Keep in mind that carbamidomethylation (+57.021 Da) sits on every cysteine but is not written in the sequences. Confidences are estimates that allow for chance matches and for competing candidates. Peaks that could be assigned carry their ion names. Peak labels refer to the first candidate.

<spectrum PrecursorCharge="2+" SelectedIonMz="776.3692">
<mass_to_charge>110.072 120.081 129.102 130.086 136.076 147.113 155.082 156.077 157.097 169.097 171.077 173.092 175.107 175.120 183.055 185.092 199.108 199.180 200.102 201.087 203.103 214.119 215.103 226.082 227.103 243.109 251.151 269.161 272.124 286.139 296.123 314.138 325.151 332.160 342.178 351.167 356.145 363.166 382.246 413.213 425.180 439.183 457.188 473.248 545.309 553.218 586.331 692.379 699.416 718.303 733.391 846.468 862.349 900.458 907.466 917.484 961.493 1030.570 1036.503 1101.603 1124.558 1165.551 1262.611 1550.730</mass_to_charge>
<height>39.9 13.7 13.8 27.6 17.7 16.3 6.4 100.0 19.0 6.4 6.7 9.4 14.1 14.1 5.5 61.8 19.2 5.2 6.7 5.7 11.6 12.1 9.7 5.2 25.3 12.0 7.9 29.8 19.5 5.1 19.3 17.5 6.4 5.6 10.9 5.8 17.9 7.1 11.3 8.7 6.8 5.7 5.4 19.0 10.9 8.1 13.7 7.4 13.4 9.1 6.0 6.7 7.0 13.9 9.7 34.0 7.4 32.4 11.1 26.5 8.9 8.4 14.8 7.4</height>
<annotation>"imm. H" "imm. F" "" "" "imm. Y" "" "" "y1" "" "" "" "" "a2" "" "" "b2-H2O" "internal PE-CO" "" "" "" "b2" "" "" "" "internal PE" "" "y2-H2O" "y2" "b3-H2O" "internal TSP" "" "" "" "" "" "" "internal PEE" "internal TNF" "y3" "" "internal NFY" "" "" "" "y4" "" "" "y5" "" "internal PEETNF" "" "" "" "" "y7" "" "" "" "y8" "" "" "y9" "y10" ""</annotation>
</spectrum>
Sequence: TTSPEETNFYLLH
Posterior probability: 0.99
Runners-up: nothing close
Modified residues: none
Chemical formula: C70H102N16O24
Calculated monoisotopic mass: 1550.7253 Da
Precursor mass error: -0.9 ppm
Matched intensity: 50%
Bonds covered: 10 of 12
Observed mass: 1550.724 Da
Cleavage: one end was not made by the enzyme

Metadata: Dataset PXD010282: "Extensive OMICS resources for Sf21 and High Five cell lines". Species in the dataset: Spodoptera frugiperda and Trichoplusia ni. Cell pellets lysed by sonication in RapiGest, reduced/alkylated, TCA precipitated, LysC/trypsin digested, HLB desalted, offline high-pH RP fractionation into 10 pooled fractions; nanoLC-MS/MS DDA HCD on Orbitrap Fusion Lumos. The digesting enzyme was trypsin. The peak lists were processed by MaxQuant, which moves fragments of known charge to their 1+ m/z.